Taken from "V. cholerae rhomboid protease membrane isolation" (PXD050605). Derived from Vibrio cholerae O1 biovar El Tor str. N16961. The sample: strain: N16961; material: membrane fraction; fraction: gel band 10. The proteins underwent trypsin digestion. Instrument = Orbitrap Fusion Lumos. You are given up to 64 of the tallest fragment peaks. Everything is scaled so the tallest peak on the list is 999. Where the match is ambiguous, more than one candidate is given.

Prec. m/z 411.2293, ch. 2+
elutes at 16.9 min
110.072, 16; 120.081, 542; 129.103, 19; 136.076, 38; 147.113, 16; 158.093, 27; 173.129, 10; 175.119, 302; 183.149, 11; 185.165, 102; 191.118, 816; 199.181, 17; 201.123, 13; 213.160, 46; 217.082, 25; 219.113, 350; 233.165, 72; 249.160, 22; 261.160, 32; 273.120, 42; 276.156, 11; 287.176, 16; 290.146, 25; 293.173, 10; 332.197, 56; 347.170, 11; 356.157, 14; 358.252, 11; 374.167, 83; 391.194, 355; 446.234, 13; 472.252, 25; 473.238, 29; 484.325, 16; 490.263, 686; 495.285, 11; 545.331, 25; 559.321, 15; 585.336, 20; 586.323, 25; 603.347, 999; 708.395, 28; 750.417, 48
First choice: AFLVTDR
Chance of being right: 99%
Elemental formula: C37H60N10O11
Theoretical neutral mass: 820.4443 Da
Error: -0.3 ppm
Bond coverage: 6 of 6
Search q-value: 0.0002
Taxon: Vibrio cholerae
Precursor neutral mass: 820.444 Da
Peak identities:
175.12 y1+
290.15 y2+
391.19 y3+
490.26 y4+
603.35 y5+
750.42 y6+
219.11 b2+
332.20 b3+
158.09 y1-NH3+
273.12 y2-NH3+
374.17 y3-NH3+
472.25 y4-H2O+
473.24 y4-NH3+
585.34 y5-H2O+
586.32 y5-NH3+
293.17 y5-H2O++
191.12 a2+
173.13 internal-VT-CO
185.17 internal-LV-CO
201.12 internal-VT
213.16 internal-LV
217.08 internal-TD
233.17 internal-FL-CO
261.16 internal-FL
120.08 immonium F